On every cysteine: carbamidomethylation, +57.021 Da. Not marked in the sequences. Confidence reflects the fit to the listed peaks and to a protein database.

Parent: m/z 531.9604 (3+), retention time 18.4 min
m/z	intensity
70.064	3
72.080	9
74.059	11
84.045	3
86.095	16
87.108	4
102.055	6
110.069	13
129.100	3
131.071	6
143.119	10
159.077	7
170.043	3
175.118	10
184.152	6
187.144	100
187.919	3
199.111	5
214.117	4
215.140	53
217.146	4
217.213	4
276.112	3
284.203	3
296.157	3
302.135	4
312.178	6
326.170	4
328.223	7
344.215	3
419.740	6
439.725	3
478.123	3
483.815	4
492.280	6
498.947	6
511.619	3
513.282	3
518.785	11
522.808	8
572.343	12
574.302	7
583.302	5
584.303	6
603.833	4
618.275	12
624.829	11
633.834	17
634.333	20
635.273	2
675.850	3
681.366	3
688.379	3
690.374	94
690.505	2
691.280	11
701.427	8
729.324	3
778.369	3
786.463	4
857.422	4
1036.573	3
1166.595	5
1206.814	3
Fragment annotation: 175.118 (y(1)), 312.178 (y(2)), 419.740 (y(6)++), 1036.573 (y(8)), 518.785 (y(8)++), 583.302 (y(9)++), 633.834 (y(10)++), 690.374 (y(11)++), 215.140 (b(2)), 328.223 (b(3)), 574.302 (y(9)-H2O++), 624.829 (y(10)-H2O++), 681.366 (y(11)-H2O++), 74.059 (a(1)), 187.144 (a(2)), 70.064 (P immonium), 84.045 (E-H2O immonium), 86.095 (L/I immonium), 102.055 (E immonium), 110.069 (H immonium), 634.333 (y(10)++ isotope)
Best hit: TLITEPTHYLIHR
Confidence: 99%
Mods: none; Theoretical neutral mass: 1592.8675 Da; Precursor mass error: -5.1 ppm; Matched intensity: 66%; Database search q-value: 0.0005; Precursor neutral mass: 1592.859 Da; Stretches of unproven order: T1-L2, P6-T7, H8-I11

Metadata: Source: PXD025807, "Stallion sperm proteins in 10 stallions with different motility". Sample from Equus caballus. Experimental condition: material: spermatozoa; method: reversed-phase UHPLC, positive ESI, Q-TOF, auto MS/MS, label-free. Protein digestion was performed with trypsin. Fragmentation | CID.